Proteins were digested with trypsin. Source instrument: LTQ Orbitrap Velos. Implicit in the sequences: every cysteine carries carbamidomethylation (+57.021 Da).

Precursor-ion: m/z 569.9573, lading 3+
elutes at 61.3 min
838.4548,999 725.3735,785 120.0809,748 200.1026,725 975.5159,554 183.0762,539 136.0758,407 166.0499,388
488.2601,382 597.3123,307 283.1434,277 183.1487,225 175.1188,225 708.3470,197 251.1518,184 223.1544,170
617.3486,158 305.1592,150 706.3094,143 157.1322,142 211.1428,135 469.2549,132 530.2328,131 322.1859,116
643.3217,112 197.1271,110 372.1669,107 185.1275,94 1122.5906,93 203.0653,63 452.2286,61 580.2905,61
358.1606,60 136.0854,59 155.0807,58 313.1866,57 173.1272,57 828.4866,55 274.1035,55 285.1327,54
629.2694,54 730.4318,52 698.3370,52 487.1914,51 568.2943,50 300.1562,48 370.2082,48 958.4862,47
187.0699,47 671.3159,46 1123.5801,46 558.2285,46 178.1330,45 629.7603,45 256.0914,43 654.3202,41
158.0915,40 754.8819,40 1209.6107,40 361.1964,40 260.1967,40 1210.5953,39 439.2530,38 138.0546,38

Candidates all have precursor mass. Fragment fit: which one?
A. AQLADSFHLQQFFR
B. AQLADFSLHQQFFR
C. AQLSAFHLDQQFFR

A, which is AQLADSFHLQQFFR. The number of matched b and y ions is 14 for A, 12 for B and 9 for C.

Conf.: 99%
Fragment assignments:
120.0809: imm. F
157.1322: int(LA-CO)
158.0915: y1-NH3+
175.1188: y1+
183.0762: b2-NH3+
185.1275: int(LA)
187.0699: int(AD)
200.1026: b2+
203.0653: int(DS)
223.1544: int(HL-CO)
251.1518: int(HL)
256.0914: int(ADS-H2O)
274.1035: int(ADS)
285.1327: int(FH)
300.1562: int(LAD)
305.1592: y2-NH3+
313.1866: b3+
322.1859: y2+
370.2082: int(LQQ)
372.1669: int(SFH)
452.2286: y3-NH3+
469.2549: y3+
487.1914: int(DSFH)
488.2601: y7++
580.2905: y4-NH3+
597.3123: y4+
698.3370: y11++
708.3470: y5-NH3+
725.3735: y5+
754.8819: y12++
838.4548: y6+
958.4862: y7-NH3+
975.5159: y7+
1122.5906: y8+
1209.6107: y9+